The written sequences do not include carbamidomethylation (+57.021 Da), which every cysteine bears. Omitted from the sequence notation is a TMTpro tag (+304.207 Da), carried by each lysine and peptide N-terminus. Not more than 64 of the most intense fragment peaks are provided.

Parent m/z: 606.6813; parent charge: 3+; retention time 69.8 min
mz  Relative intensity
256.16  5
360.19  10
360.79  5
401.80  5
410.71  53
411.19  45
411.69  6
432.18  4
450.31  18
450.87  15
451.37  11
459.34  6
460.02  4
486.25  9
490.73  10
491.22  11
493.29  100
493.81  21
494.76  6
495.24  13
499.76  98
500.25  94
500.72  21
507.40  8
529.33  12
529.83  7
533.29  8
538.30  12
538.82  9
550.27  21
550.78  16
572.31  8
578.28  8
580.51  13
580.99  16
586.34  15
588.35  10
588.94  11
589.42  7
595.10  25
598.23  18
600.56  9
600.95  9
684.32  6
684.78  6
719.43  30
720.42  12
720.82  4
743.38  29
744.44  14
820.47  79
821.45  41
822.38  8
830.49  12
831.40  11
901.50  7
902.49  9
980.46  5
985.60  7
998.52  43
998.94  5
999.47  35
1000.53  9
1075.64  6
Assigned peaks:
- 432.18: y4
- 533.29: y5
- 743.38: y7
- 830.49: y8
- 901.50: y9
- 998.52: y10
- 499.76: y10²⁺
- 550.27: y11²⁺
- 507.40: b2
- 719.43: b4
- 820.47: b5
- 410.71: b5²⁺
- 495.24: b7²⁺
- 1075.64: b8
- 538.30: b8²⁺
- 980.46: y10-H2O
- 588.35: b3-H2O
- 529.33: b8-H2O²⁺
- 600.95: p-H2O³⁺
- 720.42: b4 M+1
- 744.44: y7 M+1
- 821.45: b5 M+1
Peptide call: TTVLTPASPLTAADR
Certainty: high
Alternative assignments: n/a
Calculated monoisotopic mass: 1817.0219 Da; Precursor error: +0.1 ppm; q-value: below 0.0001

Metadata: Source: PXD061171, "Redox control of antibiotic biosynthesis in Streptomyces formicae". The origin of the sample is Streptomyces formicae. Experimental condition: material: whole-cell biomass; medium: SFM agar; time: 5 days growth. Digestion: trypsin. MS instrument: Orbitrap Eclipse | fragmentation: CID. Fragments were measured at unit resolution, so match them within 0.5 m/z.